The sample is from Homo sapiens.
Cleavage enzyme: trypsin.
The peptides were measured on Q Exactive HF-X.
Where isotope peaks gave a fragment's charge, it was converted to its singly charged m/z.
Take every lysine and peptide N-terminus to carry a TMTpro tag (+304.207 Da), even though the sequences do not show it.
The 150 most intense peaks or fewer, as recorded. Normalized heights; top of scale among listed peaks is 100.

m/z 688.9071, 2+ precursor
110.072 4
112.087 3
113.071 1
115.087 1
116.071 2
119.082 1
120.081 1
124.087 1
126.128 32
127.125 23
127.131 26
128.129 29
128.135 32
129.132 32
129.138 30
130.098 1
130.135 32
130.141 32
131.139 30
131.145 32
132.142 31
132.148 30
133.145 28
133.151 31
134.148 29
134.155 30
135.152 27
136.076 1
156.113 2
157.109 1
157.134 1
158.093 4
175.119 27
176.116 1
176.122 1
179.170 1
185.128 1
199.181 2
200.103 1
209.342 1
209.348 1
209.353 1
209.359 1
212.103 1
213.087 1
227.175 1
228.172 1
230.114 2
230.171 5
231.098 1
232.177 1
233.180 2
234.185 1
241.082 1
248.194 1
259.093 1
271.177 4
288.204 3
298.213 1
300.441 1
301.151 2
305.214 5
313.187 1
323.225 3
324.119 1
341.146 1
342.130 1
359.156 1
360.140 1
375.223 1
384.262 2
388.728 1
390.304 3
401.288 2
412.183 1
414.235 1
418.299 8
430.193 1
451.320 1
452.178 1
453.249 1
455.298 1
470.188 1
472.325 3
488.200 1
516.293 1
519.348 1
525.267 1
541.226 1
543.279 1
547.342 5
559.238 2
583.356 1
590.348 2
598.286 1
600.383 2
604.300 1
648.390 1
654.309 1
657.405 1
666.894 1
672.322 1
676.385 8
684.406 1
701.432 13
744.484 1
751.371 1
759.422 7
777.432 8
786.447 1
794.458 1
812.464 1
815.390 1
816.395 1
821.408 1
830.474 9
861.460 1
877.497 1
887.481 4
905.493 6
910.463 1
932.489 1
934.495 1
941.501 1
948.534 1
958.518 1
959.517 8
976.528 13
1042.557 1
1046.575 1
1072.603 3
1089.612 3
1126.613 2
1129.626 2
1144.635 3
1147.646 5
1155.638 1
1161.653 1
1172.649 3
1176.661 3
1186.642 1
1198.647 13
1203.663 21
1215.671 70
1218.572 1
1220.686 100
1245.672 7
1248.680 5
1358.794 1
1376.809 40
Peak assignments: 175.119 (y1), 288.204 (y2), 401.288 (y3), 472.325 (y4), 600.383 (y5), 701.432 (y6), 830.474 (y7), 959.517 (y8), 418.299 (b1), 547.342 (b2), 676.385 (b3), 777.432 (b4), 905.493 (b5), 976.528 (b6), 1089.612 (b7), 157.109 (y1-H2O), 158.093 (y1-NH3), 271.177 (y2-NH3), 384.262 (y3-NH3), 455.298 (y4-NH3), 583.356 (y5-NH3), 684.406 (y6-NH3), 812.464 (y7-H2O), 941.501 (y8-H2O), 759.422 (b4-H2O), 887.481 (b5-H2O), 958.518 (b6-H2O), 390.304 (a1), 519.348 (a2), 648.390 (a3), 877.497 (a5), 948.534 (a6), 1376.809 (parent), 298.213 (ALL internal), 301.151 (TQA internal), 313.187 (QAL internal), 341.146 (ETQ-H2O internal), 342.130 (EET-H2O internal), 359.156 (ETQ internal), 360.140 (EET internal), 414.235 (TQAL internal), 430.193 (ETQA internal), 488.200 (EETQ internal), 112.087 (imm R-NH3), 305.214 (intact tag), 126.128 (tag reporter), 127.125 (tag reporter), 127.131 (tag reporter), 128.129 (tag reporter), 128.135 (tag reporter), 129.132 (tag reporter), 129.138 (tag reporter), 130.135 (tag reporter), 130.141 (tag reporter), 131.139 (tag reporter), 131.145 (tag reporter), 132.142 (tag reporter), 132.148 (tag reporter), 133.145 (tag reporter), 133.151 (tag reporter), 134.148 (tag reporter), 134.155 (tag reporter), 135.152 (tag reporter), 176.122 (y1 13C)
Top candidate: LEETQALLR
Certainty: 0.99
Mods: only the fixed ones
Precursor mass error: +0.1 ppm
Cleavages seen: 8 of 8
Protein: Dynactin subunit 1 (DCTN1, Q14203)
Residues: 998-1006
Protein's organism: Homo sapiens